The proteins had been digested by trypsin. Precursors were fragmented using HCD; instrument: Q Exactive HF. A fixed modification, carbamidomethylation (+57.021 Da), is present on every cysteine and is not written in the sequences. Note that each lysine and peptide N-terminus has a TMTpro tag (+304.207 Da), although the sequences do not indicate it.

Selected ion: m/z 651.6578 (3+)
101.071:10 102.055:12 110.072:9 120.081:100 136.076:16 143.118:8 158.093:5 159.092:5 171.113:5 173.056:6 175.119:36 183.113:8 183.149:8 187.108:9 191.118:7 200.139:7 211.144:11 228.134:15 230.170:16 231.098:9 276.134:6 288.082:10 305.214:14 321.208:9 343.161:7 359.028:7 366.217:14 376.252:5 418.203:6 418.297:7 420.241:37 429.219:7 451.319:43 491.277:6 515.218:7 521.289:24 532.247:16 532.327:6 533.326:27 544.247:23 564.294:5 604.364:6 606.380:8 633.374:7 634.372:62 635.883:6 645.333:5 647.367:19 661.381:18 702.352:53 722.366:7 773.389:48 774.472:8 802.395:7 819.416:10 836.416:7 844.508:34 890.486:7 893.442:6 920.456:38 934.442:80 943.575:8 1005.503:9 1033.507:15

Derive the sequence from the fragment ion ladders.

Precursor (3+) at m/z 651.6578: neutral mass 1951.952 Da.

y series, C-terminal residue first, counted from water plus a proton (19.018):
y1 175.119: +156.101 = R
y3 418.203: +243.084 = a gap that fits D + Q, or E + N, or G + W (order open)
y4 532.247: +114.044 = N
y5 645.333: +113.086 = L/I
y6 702.352: +57.019 = G
y7 773.389: +71.037 = A
y8 920.456: +147.067 = F
Remaining mass between the last y ion and MH+: 1032.50 = an unread stretch

b ladder from the N-terminus, baseline proton = 1.007:
b1 420.241: +419.234 = D with the terminal +304.21
b2 533.326: +113.085 = L/I
b3 647.367: +114.041 = N
b5 819.416: +172.049 = a gap that fits D + G (order open)
b6 934.442: +115.026 = D
b7 1033.507: +99.065 = V

Result: DLN<gap 172.049>DVFAGLN<gap 243.084>R, incomplete where a mass is shown. Read L as L or I.

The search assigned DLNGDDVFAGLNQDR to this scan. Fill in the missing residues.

172.049 = GD (calculated 172.048)
243.084 = QD (calculated 243.086)
Its calculated mass is 1951.956 Da, and the precursor gives 1951.952.

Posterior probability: 99%
Peak identities:
101.071  immonium Q
120.081  immonium F
143.118  GL-CO internal
158.093  y1-NH3
171.113  GL internal
173.056  GD internal
175.119  y1
200.139  LN-CO internal
228.134  LN internal
276.134  FAG internal
288.082  GDD internal
305.214  cleaved tag
418.203  y3
420.241  b1
515.218  y4-NH3
532.247  y4
533.326  b2
645.333  y5
647.367  b3
702.352  y6
773.389  y7
802.395  b5-NH3
819.416  b5
920.456  y8
934.442  b6
1033.507  b7